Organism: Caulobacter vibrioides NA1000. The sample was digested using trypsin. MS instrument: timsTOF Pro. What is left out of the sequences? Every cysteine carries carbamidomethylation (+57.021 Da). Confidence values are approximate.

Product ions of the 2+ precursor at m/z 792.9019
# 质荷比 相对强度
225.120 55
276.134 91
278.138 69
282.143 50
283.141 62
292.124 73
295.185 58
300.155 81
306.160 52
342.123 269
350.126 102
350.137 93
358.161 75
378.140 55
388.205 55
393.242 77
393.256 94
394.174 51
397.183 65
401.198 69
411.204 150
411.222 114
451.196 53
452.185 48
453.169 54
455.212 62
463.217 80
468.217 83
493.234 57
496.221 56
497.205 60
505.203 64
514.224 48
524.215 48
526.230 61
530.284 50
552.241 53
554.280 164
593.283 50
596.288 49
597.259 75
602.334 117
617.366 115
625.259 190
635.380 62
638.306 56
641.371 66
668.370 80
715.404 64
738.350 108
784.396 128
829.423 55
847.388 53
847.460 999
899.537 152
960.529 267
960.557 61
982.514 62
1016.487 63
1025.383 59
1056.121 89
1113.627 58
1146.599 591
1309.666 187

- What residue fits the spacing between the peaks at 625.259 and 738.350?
  Spacing 113.091 -> leucine or isoleucine (L/I), residue mass 113.084.

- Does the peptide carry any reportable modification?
  None to report.

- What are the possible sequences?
  AGFYGELPDELVFK (very strong)

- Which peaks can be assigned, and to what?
  b3 276.134 | int. GEL-H2O 282.143 | int. GEL 300.155 | int. YGE 350.137 | int. DEL 358.161 | y3 393.256 | int. ELPD 455.212 | int. YGEL 463.217 | b5 496.221 | int. FYGE 497.205 | int. PDELV 554.280 | y5-H2O 617.366 | b6 625.259 | y5 635.380 | b7 738.350 | prec-NH3^2 784.396 | y7 847.460 | y8 960.529 | y10 1146.599 | y11 1309.666

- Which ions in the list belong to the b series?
  b3, b5, b6 and b7.

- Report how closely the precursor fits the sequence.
  The calculated m/z equals 792.9009; accordingly, the error equals +1.3 ppm.